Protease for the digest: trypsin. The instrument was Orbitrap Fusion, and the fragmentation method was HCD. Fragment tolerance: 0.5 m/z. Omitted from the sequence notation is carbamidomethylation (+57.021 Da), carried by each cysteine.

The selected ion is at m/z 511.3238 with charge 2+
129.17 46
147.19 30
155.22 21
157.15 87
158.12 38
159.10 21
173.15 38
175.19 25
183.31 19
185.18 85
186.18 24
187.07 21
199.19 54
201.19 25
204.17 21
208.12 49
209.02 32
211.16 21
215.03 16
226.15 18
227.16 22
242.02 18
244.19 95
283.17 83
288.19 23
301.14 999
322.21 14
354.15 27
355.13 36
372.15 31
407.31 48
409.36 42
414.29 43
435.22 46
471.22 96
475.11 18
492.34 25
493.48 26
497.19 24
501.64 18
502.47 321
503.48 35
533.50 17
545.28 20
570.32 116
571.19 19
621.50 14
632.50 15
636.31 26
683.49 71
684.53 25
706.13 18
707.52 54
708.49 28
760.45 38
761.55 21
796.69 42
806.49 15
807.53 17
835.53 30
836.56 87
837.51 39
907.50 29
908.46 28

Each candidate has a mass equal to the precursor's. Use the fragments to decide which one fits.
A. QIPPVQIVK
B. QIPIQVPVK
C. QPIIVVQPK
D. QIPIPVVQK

C

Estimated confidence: very high
Peak assignments:
mz,ion
129.17,y1-H2O
147.19,y1
208.12,b2-H2O
227.16,y2-NH3
244.19,y2
354.15,y3-H2O
355.13,y3-NH3
372.15,y3
435.22,b4-NH3
471.22,y4
502.47,parent-H2O++
570.32,y5
571.19,y5 isotope
683.49,y6
684.53,y6 isotope
760.45,b7-H2O
796.69,y7